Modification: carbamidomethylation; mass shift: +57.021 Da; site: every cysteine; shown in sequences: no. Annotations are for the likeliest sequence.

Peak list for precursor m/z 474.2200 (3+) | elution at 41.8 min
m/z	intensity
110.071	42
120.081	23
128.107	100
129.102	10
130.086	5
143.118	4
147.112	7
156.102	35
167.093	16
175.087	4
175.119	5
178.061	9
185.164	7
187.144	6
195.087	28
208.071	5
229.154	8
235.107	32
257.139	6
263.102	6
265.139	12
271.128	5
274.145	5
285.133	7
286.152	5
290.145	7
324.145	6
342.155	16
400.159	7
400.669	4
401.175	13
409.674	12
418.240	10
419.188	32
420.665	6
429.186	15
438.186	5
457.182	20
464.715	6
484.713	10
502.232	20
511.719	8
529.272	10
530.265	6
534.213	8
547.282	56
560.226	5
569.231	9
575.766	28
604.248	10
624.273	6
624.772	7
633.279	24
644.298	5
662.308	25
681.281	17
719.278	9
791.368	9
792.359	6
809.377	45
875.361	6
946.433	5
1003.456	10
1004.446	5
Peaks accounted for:
- 147.112: y1
- 418.240: y3
- 547.282: y4
- 274.145: y4^2+
- 662.308: y5
- 809.377: y6
- 946.433: y7
- 1003.456: y8
- 502.232: y8^2+
- 575.766: y9^2+
- 633.279: y10^2+
- 156.102: b1
- 271.128: b2
- 129.102: y1-H2O
- 130.086: y1-NH3
- 529.272: y4-H2O
- 265.139: y4-H2O^2+
- 644.298: y5-H2O
- 791.368: y6-H2O
- 464.715: y7-H2O^2+
- 624.273: y10-H2O^2+
- 624.772: y10-NH3^2+
- 128.107: a1
- 167.093: int. GH-CO
- 195.087: int. GH
- 235.107: int. DF-CO
- 257.139: int. HF-CO
- 263.102: int. DF
- 285.133: int. HF
- 286.152: int. ER
- 342.155: int. FGH
- 400.159: int. HFD
- 401.175: int. DER
- 457.182: int. DFGH
- 110.071: H immonium
- 120.081: F immonium
Matches:
1. [Acetyl]-LDFGHFDERDK (confidence 99%)
Mods: acetylation on the N-terminus; Chemical formula: C63H89N17O21; Calculated mass: 1419.6419 Da; Explained intensity: 74%; Backbone bonds with an ion: 9 of 10; Taxon: Homo sapiens; Order not shown by the fragments: R9-D10

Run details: Taxon: Homo sapiens. The fragmentation method was HCD.